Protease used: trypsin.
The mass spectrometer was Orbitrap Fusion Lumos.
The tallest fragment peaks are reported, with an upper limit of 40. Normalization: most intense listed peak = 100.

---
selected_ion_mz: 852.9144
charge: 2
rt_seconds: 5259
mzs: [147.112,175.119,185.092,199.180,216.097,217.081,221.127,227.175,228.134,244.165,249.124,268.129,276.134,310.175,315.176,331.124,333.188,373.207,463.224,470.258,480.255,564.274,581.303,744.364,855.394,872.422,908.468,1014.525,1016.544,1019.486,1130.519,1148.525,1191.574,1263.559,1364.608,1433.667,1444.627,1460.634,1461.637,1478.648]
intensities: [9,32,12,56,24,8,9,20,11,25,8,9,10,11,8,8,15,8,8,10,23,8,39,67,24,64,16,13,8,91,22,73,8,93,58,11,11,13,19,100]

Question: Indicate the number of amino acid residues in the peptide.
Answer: The peptide is 14 residues long.

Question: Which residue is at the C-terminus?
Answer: Residue: arginine (R).

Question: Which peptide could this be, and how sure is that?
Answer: LLNTDEFQYTFGTR
Assignment confidence: 99%

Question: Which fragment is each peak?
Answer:
y1 +R	175.119
y3 +GT	333.188
y4 +F	480.255
y5 +T	581.303
y6 +Y	744.364
y7 +Q	872.422
y8 +F	1019.486
y9 +E	1148.525
y10 +D	1263.559
y11 +T	1364.608
y12 +N	1478.648
b2 +LL	227.175
y3-H2O	315.176
y4-NH3	463.224
y5-NH3	564.274
y7-NH3	855.394
y9-H2O	1130.519
y12-H2O	1460.634
a2	199.180
internal NT	216.097
internal TD	217.081
internal TF-CO	221.127
internal LN	228.134
internal TF	249.124
internal FQ	276.134
internal NTD	331.124
y12-H2O iso1	1461.637

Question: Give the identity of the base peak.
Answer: m/z 1478.648: y12, the last 12 residues (NTDEFQYTFGTR), charge 1+.

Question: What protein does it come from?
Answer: PLAT domain-containing protein (g.19233, A0A1B6GEY0, Cuerna arida), residues 1432 to 1445.